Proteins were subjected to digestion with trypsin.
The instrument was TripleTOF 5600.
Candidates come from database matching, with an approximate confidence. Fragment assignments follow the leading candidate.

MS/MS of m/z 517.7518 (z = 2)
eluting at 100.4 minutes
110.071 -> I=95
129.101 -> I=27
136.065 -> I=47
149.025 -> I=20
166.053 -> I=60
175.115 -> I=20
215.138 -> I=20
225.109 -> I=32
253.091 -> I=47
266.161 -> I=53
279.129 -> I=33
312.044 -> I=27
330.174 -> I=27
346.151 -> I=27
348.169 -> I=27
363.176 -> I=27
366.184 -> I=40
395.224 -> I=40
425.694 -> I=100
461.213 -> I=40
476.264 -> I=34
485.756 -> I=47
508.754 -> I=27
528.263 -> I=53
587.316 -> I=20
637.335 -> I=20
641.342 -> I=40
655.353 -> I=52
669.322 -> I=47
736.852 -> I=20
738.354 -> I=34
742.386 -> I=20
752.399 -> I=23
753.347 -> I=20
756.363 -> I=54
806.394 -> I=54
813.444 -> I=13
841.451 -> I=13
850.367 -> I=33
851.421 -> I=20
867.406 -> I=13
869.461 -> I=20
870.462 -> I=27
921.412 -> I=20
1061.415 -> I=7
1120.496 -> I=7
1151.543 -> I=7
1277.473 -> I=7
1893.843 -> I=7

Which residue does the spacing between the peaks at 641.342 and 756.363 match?
The difference is 115.021, which corresponds to aspartate (D), residue mass 115.027.

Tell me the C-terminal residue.
M, that is, methionine.

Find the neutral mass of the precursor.
Neutral mass: 1033.489 Da; formula: (m/z − 1.00728) × 2.

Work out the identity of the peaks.
ion	m/z
y1 +M(ox)	166.053
y5	669.322
y6 +H	806.394
y7 +D	921.412
y7^2	461.213
b3 +IDH	366.184
b5 +KF	641.342
b6 +D	756.363
b7 +L	869.461
y2-CH4SO	215.138
y6-CH4SO	742.386
b3-H2O	348.169
b4-H2O	476.264
b6-H2O	738.354
p-CH4SO^2	485.756
p-H2O^2	508.754
Imm-H	110.071

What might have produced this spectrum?
IDHKFDLM(ox) - 0.85; LDHKFDLM(ox) - 0.15
The I/L forms fit the peaks equally well.

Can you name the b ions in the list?
b3, b5, b6 and b7.

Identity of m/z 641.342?
The ion at m/z 641.342 is b5, corresponding to the first 5 residues (IDHKF), charge 1+.

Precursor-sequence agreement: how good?
From the calculated m/z, 517.7524, an error of -1.2 ppm follows.